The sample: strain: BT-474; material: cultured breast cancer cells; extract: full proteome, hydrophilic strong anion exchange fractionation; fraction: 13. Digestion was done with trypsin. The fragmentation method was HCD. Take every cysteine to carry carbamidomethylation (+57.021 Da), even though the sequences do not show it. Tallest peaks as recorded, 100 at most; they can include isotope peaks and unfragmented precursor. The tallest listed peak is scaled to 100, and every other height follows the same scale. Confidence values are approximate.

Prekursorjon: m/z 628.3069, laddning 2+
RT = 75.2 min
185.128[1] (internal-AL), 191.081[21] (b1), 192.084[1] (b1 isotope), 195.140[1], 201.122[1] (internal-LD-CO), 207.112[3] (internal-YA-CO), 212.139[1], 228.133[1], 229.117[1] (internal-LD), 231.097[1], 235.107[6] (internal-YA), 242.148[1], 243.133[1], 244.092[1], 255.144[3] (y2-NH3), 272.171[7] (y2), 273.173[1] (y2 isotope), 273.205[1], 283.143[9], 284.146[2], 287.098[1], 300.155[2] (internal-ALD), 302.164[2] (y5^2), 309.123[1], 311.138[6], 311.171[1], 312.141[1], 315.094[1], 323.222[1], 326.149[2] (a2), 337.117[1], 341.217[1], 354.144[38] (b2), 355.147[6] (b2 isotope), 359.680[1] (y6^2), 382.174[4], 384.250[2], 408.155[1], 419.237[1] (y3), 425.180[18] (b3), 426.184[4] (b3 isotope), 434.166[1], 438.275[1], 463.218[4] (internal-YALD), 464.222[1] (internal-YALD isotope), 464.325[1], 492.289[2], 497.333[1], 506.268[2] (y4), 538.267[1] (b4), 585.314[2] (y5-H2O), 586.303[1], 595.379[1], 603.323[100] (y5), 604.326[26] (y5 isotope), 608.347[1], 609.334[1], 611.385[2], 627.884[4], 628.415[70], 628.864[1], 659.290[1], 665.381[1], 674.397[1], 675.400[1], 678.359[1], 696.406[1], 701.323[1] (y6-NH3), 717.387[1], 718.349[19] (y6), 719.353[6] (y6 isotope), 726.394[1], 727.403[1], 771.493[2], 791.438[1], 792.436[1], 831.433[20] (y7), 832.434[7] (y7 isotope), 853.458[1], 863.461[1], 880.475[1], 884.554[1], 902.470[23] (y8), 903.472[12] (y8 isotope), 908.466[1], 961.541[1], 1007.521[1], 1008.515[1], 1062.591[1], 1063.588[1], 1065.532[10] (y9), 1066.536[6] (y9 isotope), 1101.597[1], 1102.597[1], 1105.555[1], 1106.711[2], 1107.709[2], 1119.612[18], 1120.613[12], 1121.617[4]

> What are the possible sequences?
(carb)-FYALDPSFPR - 0.99

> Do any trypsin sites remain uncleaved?
Count: 0.